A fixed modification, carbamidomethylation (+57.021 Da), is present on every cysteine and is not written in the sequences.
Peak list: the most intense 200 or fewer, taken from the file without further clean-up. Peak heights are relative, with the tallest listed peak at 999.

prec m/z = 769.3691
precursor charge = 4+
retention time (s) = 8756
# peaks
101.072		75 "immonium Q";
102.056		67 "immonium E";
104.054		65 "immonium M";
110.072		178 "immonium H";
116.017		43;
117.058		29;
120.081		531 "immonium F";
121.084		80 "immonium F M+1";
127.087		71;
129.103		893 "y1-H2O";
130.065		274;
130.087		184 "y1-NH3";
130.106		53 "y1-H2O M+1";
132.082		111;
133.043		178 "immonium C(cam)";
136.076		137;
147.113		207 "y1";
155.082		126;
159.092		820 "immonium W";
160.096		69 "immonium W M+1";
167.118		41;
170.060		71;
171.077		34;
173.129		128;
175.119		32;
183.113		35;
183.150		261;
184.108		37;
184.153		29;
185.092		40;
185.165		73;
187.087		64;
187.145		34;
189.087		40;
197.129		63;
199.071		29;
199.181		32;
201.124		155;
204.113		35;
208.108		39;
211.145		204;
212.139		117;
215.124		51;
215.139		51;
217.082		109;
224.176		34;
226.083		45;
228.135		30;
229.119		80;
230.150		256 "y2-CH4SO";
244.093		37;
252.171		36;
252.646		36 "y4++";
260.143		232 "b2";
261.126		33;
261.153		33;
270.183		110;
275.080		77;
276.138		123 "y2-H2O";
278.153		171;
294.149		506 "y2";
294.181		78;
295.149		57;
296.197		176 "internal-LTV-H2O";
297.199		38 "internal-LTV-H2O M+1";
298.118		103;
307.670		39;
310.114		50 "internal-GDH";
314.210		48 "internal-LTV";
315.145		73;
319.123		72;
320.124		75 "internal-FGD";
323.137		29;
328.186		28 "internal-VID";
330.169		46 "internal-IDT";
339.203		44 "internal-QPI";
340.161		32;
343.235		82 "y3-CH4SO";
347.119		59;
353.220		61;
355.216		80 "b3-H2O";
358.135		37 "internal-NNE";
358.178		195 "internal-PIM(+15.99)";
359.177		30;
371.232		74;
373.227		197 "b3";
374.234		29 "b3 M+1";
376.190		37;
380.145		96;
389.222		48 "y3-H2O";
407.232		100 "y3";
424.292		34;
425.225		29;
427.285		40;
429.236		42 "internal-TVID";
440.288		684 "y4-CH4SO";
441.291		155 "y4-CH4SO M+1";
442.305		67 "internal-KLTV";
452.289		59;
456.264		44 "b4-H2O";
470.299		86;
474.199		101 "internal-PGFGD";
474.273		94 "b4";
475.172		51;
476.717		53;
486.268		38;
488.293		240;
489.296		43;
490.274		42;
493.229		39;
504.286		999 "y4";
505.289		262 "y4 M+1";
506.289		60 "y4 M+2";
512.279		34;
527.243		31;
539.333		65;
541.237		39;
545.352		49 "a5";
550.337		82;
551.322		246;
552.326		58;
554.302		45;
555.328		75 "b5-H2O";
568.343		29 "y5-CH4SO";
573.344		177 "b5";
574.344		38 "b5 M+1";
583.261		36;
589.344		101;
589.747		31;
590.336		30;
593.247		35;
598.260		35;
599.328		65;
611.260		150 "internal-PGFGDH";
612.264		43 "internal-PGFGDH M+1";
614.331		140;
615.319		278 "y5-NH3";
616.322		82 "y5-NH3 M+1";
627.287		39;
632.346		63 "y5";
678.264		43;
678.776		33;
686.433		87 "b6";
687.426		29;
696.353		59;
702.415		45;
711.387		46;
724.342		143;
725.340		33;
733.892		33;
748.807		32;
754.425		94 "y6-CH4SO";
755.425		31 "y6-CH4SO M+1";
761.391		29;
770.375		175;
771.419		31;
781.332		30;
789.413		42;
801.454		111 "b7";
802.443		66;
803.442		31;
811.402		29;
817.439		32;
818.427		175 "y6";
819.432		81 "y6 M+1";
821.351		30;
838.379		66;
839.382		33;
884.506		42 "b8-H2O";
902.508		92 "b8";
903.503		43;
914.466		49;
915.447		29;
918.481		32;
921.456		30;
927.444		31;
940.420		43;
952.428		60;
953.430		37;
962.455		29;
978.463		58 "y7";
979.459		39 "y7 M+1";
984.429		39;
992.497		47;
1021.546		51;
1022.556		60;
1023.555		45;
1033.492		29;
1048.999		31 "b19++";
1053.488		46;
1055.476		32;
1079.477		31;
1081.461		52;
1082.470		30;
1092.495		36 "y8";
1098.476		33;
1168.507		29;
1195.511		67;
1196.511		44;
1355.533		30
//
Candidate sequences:
#1 MKLTVIDTPGFGDHINNENCWQPIM(+15.99)K, 99%
Chemical formula: C134H208N36O41S3
Bonds covered: 15 of 25
Protein: Septin-9 (SEPTIN9, Q9UHD8)
Organism: Homo sapiens
Neutral mass: 3073.447 Da

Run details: Material from Homo sapiens was analysed. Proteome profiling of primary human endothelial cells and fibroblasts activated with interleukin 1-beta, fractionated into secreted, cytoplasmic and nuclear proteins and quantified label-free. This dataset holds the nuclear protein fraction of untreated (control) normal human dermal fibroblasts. The sample: material: primary fibroblasts; treatment: untreated control; extract: nuclear protein fraction; method: LC-MS/MS Q Exactive, data-dependent, label-free. The peptides result from digestion with trypsin. How were the ions fragmented? By HCD.